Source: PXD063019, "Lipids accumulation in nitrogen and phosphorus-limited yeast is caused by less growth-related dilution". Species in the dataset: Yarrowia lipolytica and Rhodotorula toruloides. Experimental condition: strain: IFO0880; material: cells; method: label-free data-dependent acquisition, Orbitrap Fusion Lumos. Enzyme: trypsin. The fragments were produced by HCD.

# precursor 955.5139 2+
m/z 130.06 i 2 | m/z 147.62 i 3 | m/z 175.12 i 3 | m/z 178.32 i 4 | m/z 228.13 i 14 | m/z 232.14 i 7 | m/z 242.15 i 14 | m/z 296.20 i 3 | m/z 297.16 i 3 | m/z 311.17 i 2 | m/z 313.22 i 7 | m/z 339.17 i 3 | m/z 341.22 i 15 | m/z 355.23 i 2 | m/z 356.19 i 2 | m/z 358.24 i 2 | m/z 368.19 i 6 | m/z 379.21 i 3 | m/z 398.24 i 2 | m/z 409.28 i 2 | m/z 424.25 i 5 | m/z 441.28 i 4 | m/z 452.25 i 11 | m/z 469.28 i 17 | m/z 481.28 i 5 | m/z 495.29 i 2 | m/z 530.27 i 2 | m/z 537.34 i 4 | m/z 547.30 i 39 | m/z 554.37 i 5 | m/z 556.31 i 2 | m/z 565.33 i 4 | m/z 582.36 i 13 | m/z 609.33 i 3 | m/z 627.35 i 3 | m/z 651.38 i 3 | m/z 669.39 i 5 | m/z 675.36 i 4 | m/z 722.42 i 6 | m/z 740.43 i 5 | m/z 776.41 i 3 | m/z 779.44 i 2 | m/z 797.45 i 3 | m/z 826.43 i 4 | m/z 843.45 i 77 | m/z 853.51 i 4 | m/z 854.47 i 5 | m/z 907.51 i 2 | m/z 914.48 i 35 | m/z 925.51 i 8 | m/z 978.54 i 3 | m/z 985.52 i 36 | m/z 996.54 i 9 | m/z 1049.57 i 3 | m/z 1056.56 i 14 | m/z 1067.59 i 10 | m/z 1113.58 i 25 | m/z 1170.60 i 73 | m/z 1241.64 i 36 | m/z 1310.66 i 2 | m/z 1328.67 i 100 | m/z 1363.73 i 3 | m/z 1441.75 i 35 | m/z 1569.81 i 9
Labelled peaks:
y1	175.12
y2	232.14
y3	379.21
y5	547.30
y6	675.36
y8	843.45
y9	914.48
y10	985.52
y11	1056.56
y12	1113.58
y13	1170.60
y14	1241.64
y15	1328.67
y16	1441.75
y17	1569.81
b3	228.13
b4	341.22
b5	469.28
b6	582.36
b7	669.39
b8	740.43
b9	797.45
b10	854.47
b11	925.51
b12	996.54
b13	1067.59
b16	1363.73
y5-NH3	530.27
y8-NH3	826.43
y15-H2O	1310.66
y17-H2O^2	776.41
b5-NH3	452.25
b6-NH3	565.33
b7-H2O	651.38
b8-H2O	722.42
b9-H2O	779.44
b11-H2O	907.51
b12-H2O	978.54
b13-H2O	1049.57
a4	313.22
a5	441.28
a6	554.37
internal LQ	242.15
internal PAQ	297.16
internal AAAP	311.17
internal LQI	355.23
internal APAQ	368.19
internal GVLQ	398.24
Candidate sequences:
1. AGVLQISAGGAAAPAQPAFGR (near certain)
Formula: C84H136N26O25; Theoretical neutral mass: 1909.0170 Da; Matched intensity: 93%; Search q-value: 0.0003; Observed mass: 1909.013 Da